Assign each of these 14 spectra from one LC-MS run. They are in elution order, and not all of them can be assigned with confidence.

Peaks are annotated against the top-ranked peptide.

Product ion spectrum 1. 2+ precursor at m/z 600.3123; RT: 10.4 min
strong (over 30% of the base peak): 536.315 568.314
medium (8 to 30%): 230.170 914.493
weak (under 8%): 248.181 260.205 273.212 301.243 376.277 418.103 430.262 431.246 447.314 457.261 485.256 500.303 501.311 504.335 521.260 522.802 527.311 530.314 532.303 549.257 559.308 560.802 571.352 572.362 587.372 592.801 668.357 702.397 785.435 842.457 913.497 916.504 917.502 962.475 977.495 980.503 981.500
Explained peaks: y1 +K[TMT6plex] (376.277) | y2 +A (447.314) | y3 +G (504.335) | b3 +[TMT6plex]-GM[Oxidation]D (549.257) | y4-CH4SO (587.372) | y5-CH4SO (702.397) | b3-CH4SO (485.256) | a3 (521.260) | prec-CH4SO^2 (568.314) | tag ion (230.170)
Leading candidate: [TMT6plex]-GM[Oxidation]DM[Oxidation]GAK[TMT6plex]
Probability: 90%
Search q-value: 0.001 | Species: Rattus norvegicus

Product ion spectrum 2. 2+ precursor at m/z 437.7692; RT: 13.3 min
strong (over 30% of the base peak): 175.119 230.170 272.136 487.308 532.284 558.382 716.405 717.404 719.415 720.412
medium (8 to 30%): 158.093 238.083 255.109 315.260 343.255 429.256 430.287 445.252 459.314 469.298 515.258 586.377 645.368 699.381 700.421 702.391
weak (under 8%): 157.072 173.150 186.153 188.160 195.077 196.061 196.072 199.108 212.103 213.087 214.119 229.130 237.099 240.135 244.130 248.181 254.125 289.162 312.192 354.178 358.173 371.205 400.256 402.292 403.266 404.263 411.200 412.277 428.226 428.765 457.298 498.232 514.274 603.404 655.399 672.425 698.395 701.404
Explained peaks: no assignments
Leading candidate: unknown

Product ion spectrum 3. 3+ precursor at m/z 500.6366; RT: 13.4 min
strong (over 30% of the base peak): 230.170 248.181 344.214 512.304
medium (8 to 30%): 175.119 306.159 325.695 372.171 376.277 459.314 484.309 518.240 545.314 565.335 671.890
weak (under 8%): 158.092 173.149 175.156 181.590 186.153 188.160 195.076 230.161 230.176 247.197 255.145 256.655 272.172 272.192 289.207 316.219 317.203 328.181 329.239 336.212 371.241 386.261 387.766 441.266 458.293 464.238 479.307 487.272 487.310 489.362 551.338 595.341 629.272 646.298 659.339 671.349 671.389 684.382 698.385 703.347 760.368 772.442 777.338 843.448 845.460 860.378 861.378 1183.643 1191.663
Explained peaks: y1 +R (175.119) | y2 +P (272.172) | y3 +V (371.241) | y6 +PTE (698.385) | b6^2 (565.335) | y1-NH3 (158.092) | y2-NH3 (255.145) | tag ion (230.170)
Leading candidate: [TMT6plex]-QSK[TMT6plex]PTEVPR
Probability: 70%
Close rivals: something else (30%)

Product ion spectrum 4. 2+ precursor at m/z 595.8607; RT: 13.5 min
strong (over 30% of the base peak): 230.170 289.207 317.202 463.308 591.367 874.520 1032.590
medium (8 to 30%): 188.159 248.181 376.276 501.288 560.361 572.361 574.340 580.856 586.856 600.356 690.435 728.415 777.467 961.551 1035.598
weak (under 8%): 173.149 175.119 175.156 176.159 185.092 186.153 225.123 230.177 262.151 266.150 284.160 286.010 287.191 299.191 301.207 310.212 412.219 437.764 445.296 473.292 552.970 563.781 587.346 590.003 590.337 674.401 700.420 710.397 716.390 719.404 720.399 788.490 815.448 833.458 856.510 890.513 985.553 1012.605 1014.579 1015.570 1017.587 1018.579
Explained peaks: y1 +K[TMT6plex] (376.276) | y2 +S (463.308) | y3 +Q (591.367) | y4 +V (690.435) | y5 +S (777.467) | y6 +P (874.520) | y6^2 (437.764) | b1 +[TMT6plex]-S (317.202) | b3 +PS (501.288) | b4 +V (600.356) | b5 +Q (728.415) | b6 +S (815.448) | y2-H2O (445.296) | y3-NH3 (574.340) | y6-H2O (856.510) | b5-H2O (710.397) | a1 (289.207) | a3 (473.292) | a4 (572.361) | a5 (700.420) | prec-H2O^2 (586.856) | prec-NH3^2 (587.346) | internal-PS (185.092) | internal-PSV-H2O (266.150) | internal-PSV (284.160) | internal-PSVQ (412.219) | tag ion (230.170)
Leading candidate: [TMT6plex]-SPSVQSK[TMT6plex]
Probability: 90%
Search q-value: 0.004

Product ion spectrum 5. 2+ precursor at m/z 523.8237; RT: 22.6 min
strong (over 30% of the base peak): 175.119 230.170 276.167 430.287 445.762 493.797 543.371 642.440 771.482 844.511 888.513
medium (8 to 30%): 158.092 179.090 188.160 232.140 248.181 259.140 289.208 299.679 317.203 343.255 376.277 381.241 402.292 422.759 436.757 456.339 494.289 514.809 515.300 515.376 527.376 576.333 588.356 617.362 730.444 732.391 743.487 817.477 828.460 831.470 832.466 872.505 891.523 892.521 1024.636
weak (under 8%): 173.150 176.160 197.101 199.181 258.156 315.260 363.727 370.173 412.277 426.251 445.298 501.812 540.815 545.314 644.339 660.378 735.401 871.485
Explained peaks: y1 +R (175.119) | y2 +T (276.167) | y5 +LLD (617.362) | y6 +L (730.444) | b1 +[TMT6plex]-S (317.203) | b2 +L (430.287) | b3 +L (543.371) | b5 +LD (771.482) | y1-NH3 (158.092) | y2-H2O (258.156) | y2-NH3 (259.140) | b2-H2O (412.277) | a1 (289.208) | a2 (402.292) | a3 (515.376) | a5 (743.487) | tag ion (230.170)
Leading candidate: [TMT6plex]-SLLLDTR
Probability: 55%
Close rivals: something else (45%)

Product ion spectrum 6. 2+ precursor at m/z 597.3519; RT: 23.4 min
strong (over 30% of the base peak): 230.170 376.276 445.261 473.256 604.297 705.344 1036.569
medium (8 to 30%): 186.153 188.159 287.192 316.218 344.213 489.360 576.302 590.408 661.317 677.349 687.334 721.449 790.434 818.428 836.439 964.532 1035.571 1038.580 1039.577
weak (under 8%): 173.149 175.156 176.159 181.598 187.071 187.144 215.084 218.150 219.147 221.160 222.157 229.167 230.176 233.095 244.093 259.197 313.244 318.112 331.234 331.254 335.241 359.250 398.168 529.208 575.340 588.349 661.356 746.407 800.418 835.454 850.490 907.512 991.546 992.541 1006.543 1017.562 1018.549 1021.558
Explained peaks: y1 +K[TMT6plex] (376.276) | y2 +L (489.360) | y3 +T (590.408) | y4 +M (721.449) | y5 +E (850.490) | y6 +G (907.512) | b1 +[TMT6plex]-G (287.192) | b2 +G (344.213) | b3 +E (473.256) | b4 +M (604.297) | b5 +T (705.344) | b6 +L (818.428) | y1-NH3 (359.250) | b5-H2O (687.334) | b6-H2O (800.418) | a1 (259.197) | a2 (316.218) | a3 (445.261) | a4 (576.302) | a5 (677.349) | a6 (790.434) | prec-H2O^2 (588.349) | internal-GE (187.071) | internal-MT-H2O (215.084) | internal-MT (233.095) | internal-GEM (318.112) | tag ion (230.170)
Leading candidate: [TMT6plex]-GGEMTLK[TMT6plex]
Probability: 99%
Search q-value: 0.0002 | Species: Rattus norvegicus

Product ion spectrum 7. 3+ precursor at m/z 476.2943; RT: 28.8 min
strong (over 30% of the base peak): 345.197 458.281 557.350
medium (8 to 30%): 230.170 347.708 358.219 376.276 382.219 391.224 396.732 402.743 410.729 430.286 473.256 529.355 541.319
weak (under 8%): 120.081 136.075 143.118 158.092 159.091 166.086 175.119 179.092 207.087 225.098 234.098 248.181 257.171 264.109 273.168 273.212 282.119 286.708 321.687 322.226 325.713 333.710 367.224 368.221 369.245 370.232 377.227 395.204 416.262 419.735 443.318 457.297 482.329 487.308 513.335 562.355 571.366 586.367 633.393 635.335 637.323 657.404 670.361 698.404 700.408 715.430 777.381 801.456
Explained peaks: y1 +K[TMT6plex] (376.276) | y2 +H (513.335) | y2^2 (257.171) | b2 +[TMT6plex]-VE (458.281) | b3 +L (571.366) | b4 +E (700.408) | b5 +T (801.456) | a2 (430.286) | tag ion (230.170)
Leading candidate: [TMT6plex]-VELETLHK[TMT6plex]
Probability: 75%
Close rivals: something else (25%)

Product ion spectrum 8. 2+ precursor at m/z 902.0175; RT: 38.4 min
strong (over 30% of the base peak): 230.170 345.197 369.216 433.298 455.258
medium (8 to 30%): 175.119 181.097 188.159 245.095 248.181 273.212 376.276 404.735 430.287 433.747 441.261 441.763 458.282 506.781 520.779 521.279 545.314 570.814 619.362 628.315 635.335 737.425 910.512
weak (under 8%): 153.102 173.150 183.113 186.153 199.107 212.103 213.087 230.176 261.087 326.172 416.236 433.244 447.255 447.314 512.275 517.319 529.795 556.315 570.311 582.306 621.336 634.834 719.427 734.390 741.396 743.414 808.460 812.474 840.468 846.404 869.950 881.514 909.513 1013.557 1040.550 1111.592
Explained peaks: y1 +K[TMT6plex] (376.276) | y2 +A (447.314) | y5 +NSA (719.427) | b1 +[TMT6plex]-D (345.197) | b2 +L (458.282) | b3 +S (545.314) | b5 +PT (743.414) | a2 (430.287) | a3 (517.319) | tag ion (230.170)
Leading candidate: [TMT6plex]-DLSPTLLDNSAAK[TMT6plex]
Probability: 90%
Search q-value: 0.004 | Species: Rattus norvegicus

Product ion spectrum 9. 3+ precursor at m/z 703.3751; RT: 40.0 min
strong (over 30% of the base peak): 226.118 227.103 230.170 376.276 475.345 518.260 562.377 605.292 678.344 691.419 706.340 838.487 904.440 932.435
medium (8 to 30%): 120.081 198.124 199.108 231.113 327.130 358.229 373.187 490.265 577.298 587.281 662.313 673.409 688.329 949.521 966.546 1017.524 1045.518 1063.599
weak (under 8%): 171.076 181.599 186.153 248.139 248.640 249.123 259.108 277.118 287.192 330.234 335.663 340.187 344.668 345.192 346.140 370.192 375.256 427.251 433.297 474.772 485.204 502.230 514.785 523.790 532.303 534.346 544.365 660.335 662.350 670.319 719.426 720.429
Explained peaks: y1 +K[TMT6plex] (376.276) | y2 +V (475.345) | y3 +S (562.377) | y4 +E (691.419) | y5 +F (838.487) | y6 +Q (966.546) | y7 +P (1063.599) | y7^2 (532.303) | b1 +[TMT6plex]-G (287.192) | b2 +A (358.229) | b3 +C[Carbamidomethyl] (518.260) | b4 +S (605.292) | b5 +T (706.340) | b7 +PE (932.435) | b8 +L (1045.518) | y3-H2O (544.365) | y4-H2O (673.409) | y6-NH3 (949.521) | y6-H2O^2 (474.772) | y7-NH3^2 (523.790) | b4-H2O (587.281) | b5-H2O (688.329) | a2 (330.234) | a3 (490.265) | a4 (577.298) | a5 (678.344) | a7 (904.440) | a8 (1017.524) | internal-PQ-CO (198.124) | internal-TP (199.108) | internal-PQ (226.118) | internal-PE (227.103) | internal-FE-CO (249.123) | internal-FE-H2O (259.108) | internal-FE (277.118) | internal-PEL (340.187) | internal-PQF (373.187) | internal-PQFE (502.230) | Imm-F (120.081) | tag ion (230.170)
Leading candidate: [TMT6plex]-GAC[Carbamidomethyl]STPELPQFESVK[TMT6plex]
Probability: 99%
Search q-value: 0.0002 | Species: Rattus norvegicus

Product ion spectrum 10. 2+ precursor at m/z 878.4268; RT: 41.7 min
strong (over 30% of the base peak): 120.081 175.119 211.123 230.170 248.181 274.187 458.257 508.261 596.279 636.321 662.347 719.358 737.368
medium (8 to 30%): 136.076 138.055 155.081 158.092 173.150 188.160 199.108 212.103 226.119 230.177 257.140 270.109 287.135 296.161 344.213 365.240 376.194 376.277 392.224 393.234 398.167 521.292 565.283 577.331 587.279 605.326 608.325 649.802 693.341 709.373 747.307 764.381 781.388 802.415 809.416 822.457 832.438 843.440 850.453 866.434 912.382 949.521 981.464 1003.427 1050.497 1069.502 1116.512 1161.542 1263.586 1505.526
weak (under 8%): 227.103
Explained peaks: y1 +R (175.119) | y4 +GGS (376.194) | y15^2 (649.802) | b2 +[TMT6plex]-GG (344.213) | b3 +N (458.257) | b4 +F (605.326) | b5 +G (662.347) | y1-NH3 (158.092) | a4 (577.331) | Imm-F (120.081) | Imm-Y (136.076) | tag ion (230.170)
Leading candidate: [TMT6plex]-GGNFGGRGGYGGGGGGSR
Probability: 85%
Close rivals: something else (15%)
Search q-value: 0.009

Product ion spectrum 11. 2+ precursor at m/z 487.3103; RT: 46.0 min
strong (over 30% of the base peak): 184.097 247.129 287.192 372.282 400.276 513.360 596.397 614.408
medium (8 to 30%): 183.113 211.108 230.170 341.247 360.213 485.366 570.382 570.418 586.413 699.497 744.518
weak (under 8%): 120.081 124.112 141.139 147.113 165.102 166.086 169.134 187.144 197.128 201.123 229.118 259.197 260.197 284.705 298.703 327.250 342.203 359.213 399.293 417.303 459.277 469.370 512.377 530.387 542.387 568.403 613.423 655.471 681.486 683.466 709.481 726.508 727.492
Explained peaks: no assignments
Leading candidate: not identified

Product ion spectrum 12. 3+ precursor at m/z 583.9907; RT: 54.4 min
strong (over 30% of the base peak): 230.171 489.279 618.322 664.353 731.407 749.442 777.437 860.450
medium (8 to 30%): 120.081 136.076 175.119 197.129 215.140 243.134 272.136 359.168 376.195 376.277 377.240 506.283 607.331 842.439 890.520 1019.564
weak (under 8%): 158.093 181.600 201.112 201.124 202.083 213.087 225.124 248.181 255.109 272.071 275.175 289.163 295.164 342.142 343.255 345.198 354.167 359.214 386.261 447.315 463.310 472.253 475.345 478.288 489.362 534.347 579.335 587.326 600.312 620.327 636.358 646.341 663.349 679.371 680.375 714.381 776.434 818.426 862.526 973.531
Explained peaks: y1 +R (175.119) | y2 +N (289.163) | y3 +S (376.195) | y4 +L (489.279) | y5 +E (618.322) | y6 +L (731.407) | y7 +E (860.450) | y8 +I (973.531) | b1 +[TMT6plex]-F (377.240) | b2 +E (506.283) | b3 +T (607.331) | b4 +G (664.353) | b5 +L (777.437) | b6 +I (890.520) | b7 +E (1019.564) | y1-NH3 (158.093) | y2-NH3 (272.136) | y3-NH3 (359.168) | y4-NH3 (472.253) | y5-H2O (600.312) | y6-NH3 (714.381) | y7-H2O (842.439) | b4-H2O (646.341) | a2 (478.288) | a3 (579.335) | a4 (636.358) | a5 (749.442) | a6 (862.526) | internal-LS (201.124) | internal-SN (202.083) | internal-IE-CO (215.140) | internal-IE-H2O (225.124) | internal-IE (243.134) | Imm-F (120.081) | tag ion (230.171)
Leading candidate: [TMT6plex]-FETGLIELELSNR
Probability: 99%
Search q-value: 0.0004

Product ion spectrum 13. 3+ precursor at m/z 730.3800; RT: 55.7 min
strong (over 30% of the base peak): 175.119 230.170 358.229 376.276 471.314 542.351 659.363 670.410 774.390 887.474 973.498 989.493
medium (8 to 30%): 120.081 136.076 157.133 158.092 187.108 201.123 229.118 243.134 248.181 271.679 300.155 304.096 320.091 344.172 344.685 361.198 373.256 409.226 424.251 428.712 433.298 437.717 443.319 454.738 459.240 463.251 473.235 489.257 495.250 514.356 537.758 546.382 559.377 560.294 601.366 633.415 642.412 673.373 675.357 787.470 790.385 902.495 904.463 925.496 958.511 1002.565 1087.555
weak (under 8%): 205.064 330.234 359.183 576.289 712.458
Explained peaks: y1 +R (175.119) | y2 +W (361.198) | y3 +Q (489.257) | y4 +A (560.294) | y5 +V (659.363) | y6 +D (774.390) | y7 +I (887.474) | y8 +A (958.511) | y9 +E (1087.555) | b1 +[TMT6plex]-Q (358.229) | b2 +L (471.314) | b3 +A (542.351) | b4 +Q (670.410) | b7 +M[Oxidation]GD (989.493) | y1-NH3 (158.092) | y2-NH3 (344.172) | b7-CH4SO (925.496) | a1 (330.234) | a2 (443.319) | a3 (514.356) | a4 (642.412) | internal-DL-CO (201.123) | internal-M[Oxidation]G (205.064) | internal-DL (229.118) | internal-LE (243.134) | internal-AID (300.155) | internal-M[Oxidation]GD (320.091) | tag ion (230.170)
Leading candidate: [TMT6plex]-QLAQM[Oxidation]GDLEAIDVAQWR
Probability: 99%
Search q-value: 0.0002 | Species: Rattus norvegicus
Likely co-fragmented peptide: [TMT6plex]-GHYTEGAELVDSVLDVVR, charge 3, m/z 730.05; its peaks: y3 (373.256) | b2 (424.251) | y5 (601.366) | y7 (787.470) | y8 (902.495)

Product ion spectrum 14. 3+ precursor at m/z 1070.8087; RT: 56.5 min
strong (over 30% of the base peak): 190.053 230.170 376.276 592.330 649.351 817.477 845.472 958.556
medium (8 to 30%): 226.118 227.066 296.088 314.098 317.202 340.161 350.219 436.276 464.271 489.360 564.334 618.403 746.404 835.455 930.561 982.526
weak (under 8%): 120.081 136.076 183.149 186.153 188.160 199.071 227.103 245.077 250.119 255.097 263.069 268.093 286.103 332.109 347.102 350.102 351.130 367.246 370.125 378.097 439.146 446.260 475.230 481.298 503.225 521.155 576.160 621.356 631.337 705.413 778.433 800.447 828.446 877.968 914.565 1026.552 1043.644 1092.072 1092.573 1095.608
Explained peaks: y1 +K[TMT6plex] (376.276) | y2 +L (489.360) | y3 +E (618.403) | y4 +C[Carbamidomethyl] (778.433) | y5 +G (835.455) | y6 +F (982.526) | y7 +L (1095.608) | b1 +[Acetyl]-M[Oxidation] (190.053) | b4 +EDS (521.155) | b2-CH4SO (255.097) | b3-CH4SO (370.125) | Imm-F (120.081) | Imm-Y (136.076) | tag ion (230.170)
Leading candidate: [Acetyl]-M[Oxidation]EDSM[Oxidation]DMDMSPLRPQNYLFGC[Carbamidomethyl]ELK[TMT6plex]
Probability: 35%
Close rivals: [Acetyl]-M[Oxidation]EDSMDM[Oxidation]DMSPLRPQNYLFGC[Carbamidomethyl]ELK[TMT6plex] (25%); [Acetyl]-M[Oxidation]EDSMDMDM[Oxidation]SPLRPQNYLFGC[Carbamidomethyl]ELK[TMT6plex] (25%)
These differ only in where the modification sits.
Species: Rattus norvegicus

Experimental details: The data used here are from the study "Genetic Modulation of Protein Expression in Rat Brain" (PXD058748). The sample comes from Rattus norvegicus. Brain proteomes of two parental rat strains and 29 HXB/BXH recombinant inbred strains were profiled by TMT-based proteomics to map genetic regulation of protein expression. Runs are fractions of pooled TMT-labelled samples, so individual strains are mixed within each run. Sample conditions: material: whole brain. Protease for the digest: trypsin. Fragmentation was carried out by HCD, with Orbitrap Fusion as the instrument.